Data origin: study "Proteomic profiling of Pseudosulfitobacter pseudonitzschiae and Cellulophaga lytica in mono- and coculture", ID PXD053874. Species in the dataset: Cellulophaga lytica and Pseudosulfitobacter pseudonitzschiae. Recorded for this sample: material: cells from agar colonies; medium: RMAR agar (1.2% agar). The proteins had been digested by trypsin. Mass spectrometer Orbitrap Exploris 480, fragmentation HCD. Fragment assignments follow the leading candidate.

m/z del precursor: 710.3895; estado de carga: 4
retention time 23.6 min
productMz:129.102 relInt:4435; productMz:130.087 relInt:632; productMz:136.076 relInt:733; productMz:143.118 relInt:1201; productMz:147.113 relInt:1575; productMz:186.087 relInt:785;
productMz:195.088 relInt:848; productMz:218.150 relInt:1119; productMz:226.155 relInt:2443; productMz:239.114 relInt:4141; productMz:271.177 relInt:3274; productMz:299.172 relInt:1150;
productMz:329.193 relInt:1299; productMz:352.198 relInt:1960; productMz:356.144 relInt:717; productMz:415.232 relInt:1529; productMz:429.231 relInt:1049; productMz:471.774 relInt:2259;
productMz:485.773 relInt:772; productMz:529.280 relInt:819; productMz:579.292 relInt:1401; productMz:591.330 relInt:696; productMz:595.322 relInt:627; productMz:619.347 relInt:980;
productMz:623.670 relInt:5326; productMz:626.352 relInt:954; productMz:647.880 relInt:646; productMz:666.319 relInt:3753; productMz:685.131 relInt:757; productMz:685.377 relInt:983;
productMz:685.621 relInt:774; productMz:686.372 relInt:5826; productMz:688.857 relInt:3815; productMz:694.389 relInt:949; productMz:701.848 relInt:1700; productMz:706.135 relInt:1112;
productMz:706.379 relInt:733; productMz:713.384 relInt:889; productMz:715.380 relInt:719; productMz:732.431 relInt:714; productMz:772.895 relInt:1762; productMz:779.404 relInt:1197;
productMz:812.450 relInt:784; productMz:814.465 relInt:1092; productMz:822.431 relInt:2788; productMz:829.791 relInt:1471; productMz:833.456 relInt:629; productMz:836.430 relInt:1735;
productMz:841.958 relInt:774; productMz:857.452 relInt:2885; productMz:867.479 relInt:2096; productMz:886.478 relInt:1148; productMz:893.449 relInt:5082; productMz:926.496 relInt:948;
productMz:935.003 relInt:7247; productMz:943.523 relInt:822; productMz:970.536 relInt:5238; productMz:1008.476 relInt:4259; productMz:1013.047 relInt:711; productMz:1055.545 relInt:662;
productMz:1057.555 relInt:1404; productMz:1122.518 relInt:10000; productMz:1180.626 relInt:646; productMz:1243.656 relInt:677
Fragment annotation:
- y1 +K, 147.113
- y2 +A, 218.150
- y6, 686.372
- y7 +K, 814.465
- y9 +NE, 1057.555
- y9++, 529.280
- y11 +SV, 1243.656
- y13++ +SV, 715.380
- y14++ +D, 772.895
- y15++ +V, 822.431
- y16++ +K, 886.478
- y17++ +P, 935.003
- y17+++, 623.670
- y22+++, 829.791
- y23+++ +I, 867.479
- y24++++ +H, 685.131
- b2 +TH, 239.114
- b3 +I, 352.198
- b5 +KD, 595.322
- b6 +V, 694.389
- b7 +Y, 857.452
- b7++, 429.231
- b8 +I, 970.536
- b8++, 485.773
- b11++ +PKV, 647.880
- b15++, 841.958
- b18++ +VNE, 1013.047
- y1-H2O, 129.102
- y1-NH3, 130.087
- y13-H2O++, 706.379
- b15-NH3++, 833.456
- precursor-NH3++++, 706.135
- internal PK, 226.155
- internal PEE, 356.144
- internal PKVDSV, 626.352
- immonium Y, 136.076
- y24++++ M+1, 685.377
- y24++++ M+2, 685.621
Peptide: THIKDVYIPKVDSVSVNEKPEEIAK (99%)
Modified residues: none; Molecular formula: C127H208N32O41; Share of listed intensity explained: 57%; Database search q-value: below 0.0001; Source protein: Magnesium transporter MgtE (Celly_1763, F0RBG5); Location: 199-223
Further peaks fit a co-eluting peptide: GAGINDGGLSSYGPR, 2+, precursor 710.84. Ions: b3 186.087, b4 299.172, y3 329.193, y5 579.292, y6 666.319, y7 779.404, y8 836.430, y9 893.449, y10 1008.476, y11 1122.518